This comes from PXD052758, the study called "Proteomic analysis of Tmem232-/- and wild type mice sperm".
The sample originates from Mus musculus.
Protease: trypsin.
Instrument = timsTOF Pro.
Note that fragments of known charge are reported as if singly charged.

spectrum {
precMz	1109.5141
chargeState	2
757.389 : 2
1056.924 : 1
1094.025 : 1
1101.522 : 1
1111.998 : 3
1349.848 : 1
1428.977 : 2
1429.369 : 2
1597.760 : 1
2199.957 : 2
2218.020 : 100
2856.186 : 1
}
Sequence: C[Carbamidomethyl]QKIC[Carbamidomethyl]DQWDNLGSLTHSR (confidence 60%)
Measured neutral mass: 2217.014 Da
Marked peaks: 757.389 y7, 2218.020 precursor